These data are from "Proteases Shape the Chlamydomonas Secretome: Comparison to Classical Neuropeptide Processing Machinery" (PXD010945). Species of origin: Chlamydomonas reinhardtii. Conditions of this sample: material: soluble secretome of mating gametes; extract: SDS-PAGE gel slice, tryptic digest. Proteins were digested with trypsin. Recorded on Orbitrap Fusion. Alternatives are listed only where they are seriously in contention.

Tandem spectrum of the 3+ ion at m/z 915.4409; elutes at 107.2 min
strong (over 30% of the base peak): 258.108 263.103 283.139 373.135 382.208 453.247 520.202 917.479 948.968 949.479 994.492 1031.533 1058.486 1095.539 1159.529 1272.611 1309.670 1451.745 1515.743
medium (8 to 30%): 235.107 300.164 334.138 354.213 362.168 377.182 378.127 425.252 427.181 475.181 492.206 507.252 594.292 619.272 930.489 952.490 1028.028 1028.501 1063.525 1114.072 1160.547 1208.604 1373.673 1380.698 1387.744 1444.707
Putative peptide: DAADFVASAPANVAATITPQHM[Oxidation]LM[Oxidation]NR, fairly confident
Explained intensity: 73%
Bond coverage: 11 of 25
Protein match: Dihydroorotase, mitochondrial (CHLRE_11g467550v5, A0A2K3D822)
Protein's organism: Chlamydomonas reinhardtii
Annotated peaks:
* 994.49 = y8-CH4SO
* 373.14 = b4
* 1058.49 = y8
* 520.20 = b5
* 1159.53 = y9
* 382.21 = internal-PANV
* 258.11 = b3
* 1095.54 = y9-CH4SO
* 1451.75 = y13-CH4SO
* 283.14 = internal-PAN
* 1031.53 = y20-CH4SO^2
* 1272.61 = y10
* 1309.67 = y11-CH4SO
* 453.25 = internal-PANVA
* 1515.74 = y13
* 948.97 = y17^2
* 1063.53 = y20^2
* 1373.67 = y11
* 1380.70 = y12-CH4SO
* 492.21 = a5
* 362.17 = internal-DFV
* 334.14 = internal-ADF
* 1444.71 = y12
* 619.27 = b6